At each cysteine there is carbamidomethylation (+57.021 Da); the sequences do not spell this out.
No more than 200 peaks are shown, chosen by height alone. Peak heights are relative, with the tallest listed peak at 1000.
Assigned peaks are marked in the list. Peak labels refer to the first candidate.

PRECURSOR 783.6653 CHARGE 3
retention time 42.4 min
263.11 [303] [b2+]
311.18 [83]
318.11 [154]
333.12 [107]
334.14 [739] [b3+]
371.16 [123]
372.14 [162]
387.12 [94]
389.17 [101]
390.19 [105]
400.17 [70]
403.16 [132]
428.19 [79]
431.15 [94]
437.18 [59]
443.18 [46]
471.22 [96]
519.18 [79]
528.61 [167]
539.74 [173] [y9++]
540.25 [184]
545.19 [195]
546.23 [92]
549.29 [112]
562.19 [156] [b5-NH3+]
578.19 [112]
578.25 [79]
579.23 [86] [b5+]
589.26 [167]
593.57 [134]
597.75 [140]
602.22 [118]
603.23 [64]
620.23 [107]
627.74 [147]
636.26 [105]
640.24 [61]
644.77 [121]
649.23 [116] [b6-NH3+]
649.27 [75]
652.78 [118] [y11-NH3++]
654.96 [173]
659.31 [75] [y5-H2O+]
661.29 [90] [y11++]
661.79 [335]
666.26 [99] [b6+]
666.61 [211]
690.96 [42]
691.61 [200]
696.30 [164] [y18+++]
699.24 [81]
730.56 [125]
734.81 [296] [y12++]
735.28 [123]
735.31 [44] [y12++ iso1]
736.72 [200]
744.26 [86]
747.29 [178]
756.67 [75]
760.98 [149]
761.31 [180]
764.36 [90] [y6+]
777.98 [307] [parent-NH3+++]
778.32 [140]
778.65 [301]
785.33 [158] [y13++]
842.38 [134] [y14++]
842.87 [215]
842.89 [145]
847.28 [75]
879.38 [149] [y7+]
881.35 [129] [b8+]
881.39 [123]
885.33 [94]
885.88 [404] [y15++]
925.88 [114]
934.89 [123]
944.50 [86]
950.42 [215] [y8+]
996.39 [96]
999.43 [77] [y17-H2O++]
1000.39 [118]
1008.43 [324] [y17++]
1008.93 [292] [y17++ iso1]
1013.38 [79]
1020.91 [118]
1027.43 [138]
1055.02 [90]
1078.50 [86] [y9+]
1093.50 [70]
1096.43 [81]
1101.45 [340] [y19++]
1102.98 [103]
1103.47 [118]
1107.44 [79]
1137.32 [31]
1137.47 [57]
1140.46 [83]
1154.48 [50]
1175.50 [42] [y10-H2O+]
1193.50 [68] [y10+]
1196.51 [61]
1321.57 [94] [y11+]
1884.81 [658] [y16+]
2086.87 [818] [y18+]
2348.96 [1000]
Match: FDAMNSNTFQDQADSEHTYK (confidence 99%)
Molecular formula: C99H141N27O38S
Calculated monoisotopic mass: 2347.9652 Da
Mass error: +3.8 ppm
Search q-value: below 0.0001
Observed mass: 2347.974 Da
Stretches of unproven order: S15-K20

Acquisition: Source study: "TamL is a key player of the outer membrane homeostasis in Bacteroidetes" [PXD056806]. The sample was sourced from Flavobacterium johnsoniae. The study asks what the TamA-like lipoprotein TamL does in the Bacteroidota Flavobacterium johnsoniae, using an IPTG-controlled TamL depletion strain. Cells were grown with IPTG (TamL expressed) or without it (TamL depleted), and outer membrane fractions and outer membrane vesicles were compared by label-free proteomics, with lipidomics and pull-downs as further analyses. Protein cleavage by trypsin. Run on timsTOF Pro.